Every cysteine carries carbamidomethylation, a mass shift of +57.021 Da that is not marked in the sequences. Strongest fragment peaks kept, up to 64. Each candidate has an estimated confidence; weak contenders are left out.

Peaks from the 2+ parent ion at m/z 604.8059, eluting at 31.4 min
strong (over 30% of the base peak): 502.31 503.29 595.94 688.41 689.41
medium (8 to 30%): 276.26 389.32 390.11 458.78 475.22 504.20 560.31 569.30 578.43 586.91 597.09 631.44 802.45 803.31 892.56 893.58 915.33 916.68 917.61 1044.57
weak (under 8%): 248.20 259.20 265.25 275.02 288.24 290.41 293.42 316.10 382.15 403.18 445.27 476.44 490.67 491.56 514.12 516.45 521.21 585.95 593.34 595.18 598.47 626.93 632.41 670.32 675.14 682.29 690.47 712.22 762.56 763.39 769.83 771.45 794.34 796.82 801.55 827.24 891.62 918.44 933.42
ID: EYDLGEILEK
P(correct): 99%
Formula: C54H85N11O20
Explained intensity: 67%
Cleavages seen: 7 of 9
Precursor neutral mass: 1207.597 Da
What each peak is: y2-NH3 (259.20) | a2 (265.25) | y2 (276.26) | y3 (389.32) | y8++ (458.78) | y4 (502.31) | b4-H2O (503.29) | b4-H2O M+1 (504.20) | b4 (521.21) | b5-H2O (560.31) | b5 (578.43) | parent-H2O++ (595.94) | y5 (631.44) | y5 M+1 (632.41) | y6 (688.41) | y6 M+1 (689.41) | y7 (801.55) | b7-H2O (802.45) | b7-H2O M+1 (803.31) | y8 (916.68) | y8 M+1 (917.61) | b9-H2O (1044.57)

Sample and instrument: Taxon: Eubacterium limosum. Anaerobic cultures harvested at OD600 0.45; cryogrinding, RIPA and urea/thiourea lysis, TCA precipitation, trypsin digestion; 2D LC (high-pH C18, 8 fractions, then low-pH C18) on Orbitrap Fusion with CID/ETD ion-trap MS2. Sample conditions: strain: ATCC 8486; material: cells; medium: defined medium with 50 mM proline betaine; treatment: growth substrate proline betaine. The digestion used trypsin. Measured on Orbitrap Fusion. MS2 resolution: low (0.5 m/z tolerance).